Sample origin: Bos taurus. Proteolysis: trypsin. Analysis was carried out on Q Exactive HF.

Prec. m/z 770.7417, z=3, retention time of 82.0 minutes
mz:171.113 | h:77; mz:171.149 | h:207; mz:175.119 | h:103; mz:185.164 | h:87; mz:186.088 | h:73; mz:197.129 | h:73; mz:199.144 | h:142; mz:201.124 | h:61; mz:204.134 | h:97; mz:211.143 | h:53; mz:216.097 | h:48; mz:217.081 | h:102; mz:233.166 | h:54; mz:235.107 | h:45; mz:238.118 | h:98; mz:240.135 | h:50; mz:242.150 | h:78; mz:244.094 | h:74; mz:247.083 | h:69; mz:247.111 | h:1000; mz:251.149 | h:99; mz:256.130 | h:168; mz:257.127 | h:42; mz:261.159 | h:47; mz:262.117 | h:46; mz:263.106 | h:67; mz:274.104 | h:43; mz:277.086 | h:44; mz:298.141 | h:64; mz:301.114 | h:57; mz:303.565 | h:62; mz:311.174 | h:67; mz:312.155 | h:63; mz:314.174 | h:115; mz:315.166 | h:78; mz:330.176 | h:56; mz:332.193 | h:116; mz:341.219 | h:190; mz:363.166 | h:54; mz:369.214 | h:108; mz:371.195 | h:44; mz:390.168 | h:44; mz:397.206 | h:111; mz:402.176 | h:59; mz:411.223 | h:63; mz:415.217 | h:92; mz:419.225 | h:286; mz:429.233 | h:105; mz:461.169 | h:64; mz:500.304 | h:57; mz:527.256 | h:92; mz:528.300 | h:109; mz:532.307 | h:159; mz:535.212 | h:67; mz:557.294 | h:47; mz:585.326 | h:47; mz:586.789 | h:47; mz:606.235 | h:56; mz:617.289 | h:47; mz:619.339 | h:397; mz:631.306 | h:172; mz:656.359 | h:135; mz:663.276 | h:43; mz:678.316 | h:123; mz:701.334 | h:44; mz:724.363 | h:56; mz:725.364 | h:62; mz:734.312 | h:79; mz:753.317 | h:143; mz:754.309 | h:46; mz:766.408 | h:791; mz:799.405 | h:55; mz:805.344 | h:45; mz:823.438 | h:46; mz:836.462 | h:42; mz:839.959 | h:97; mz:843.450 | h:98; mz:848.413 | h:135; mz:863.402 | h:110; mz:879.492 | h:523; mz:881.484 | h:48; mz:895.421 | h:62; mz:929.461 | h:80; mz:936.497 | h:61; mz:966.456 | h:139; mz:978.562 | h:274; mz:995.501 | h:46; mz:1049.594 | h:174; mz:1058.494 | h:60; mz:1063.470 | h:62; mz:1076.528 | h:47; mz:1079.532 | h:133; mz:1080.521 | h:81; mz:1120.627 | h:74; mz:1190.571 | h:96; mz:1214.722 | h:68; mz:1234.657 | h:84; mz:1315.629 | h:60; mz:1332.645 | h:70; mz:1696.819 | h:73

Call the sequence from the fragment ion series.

The precursor sits at m/z 770.7417 with charge 3+, so the neutral mass is 2309.203 Da.

y-ion ladder, read starting at the C-terminus, from H2O plus a proton (19.018):
y2 204.134: +185.116 = possibly G + K
y3 332.193: +128.059 = Q
y4 419.225: +87.032 = S
y5 532.307: +113.082 = L/I
y6 619.339: +87.032 = S
y7 766.408: +147.069 = F
y8 879.492: +113.084 = L/I
y9 978.562: +99.070 = V
y10 1049.594: +71.032 = A
y11 1120.627: +71.033 = A
y12 1234.657: +114.030 = N
The whole peptide (MH+) lies 1075.55 above the last y ion, matching a gap of unknown composition

The b series goes from the N-terminus, and its starting value is a proton (1.007):
b2 199.144: +198.137 = maybe V + V
b3 314.174: +115.030 = D
b4 415.217: +101.043 = T
b5 528.300: +113.083 = L/I
b6 585.326: +57.026 = G
b7 656.359: +71.033 = A
b? 929.461: +273.102 = possibly C(+71.04) + V, or S + W
b? 1076.528: +147.067 = F
b? 1190.571: +114.043 = N
b? 1332.645: +142.074 = maybe A + A

Partial sequence: <gap 198.137>DTLGA<gap 273.102>FNAAVLFSLSQ<gap 185.116>. L is written for L/I.

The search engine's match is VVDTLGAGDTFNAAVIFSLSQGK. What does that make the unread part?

The gap of 198.137 is VV, calculated 198.137.
The gap of 273.102 is GDT, calculated 273.096.
The gap of 185.116 is GK, calculated 185.116.
Peptide mass: 2309.190 Da (calculated).

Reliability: 0.90
Fragment matches:
204.134	y2
332.193	y3
419.225	y4
532.307	y5
619.339	y6
766.408	y7
879.492	y8
978.562	y9
1049.594	y10
1120.627	y11
1234.657	y12
799.405	y15²⁺
199.144	b2
314.174	b3
415.217	b4
528.300	b5
585.326	b6
656.359	b7
929.461	b10
1076.528	b11
1190.571	b12
1332.645	b14
315.166	y3-NH3
397.206	b4-H2O
1315.629	b14-NH3
171.149	a2
500.304	a5
171.113	int. LG
186.088	int. NA
201.124	int. SL
216.097	int. SQ
217.081	int. DT
233.166	int. IF-CO
235.107	int. FS
242.150	int. LGA
244.094	int. AGD
261.159	int. IF
262.117	int. FN
274.104	int. GDT
301.114	int. GAGD
363.166	int. TFN
429.233	int. VDTL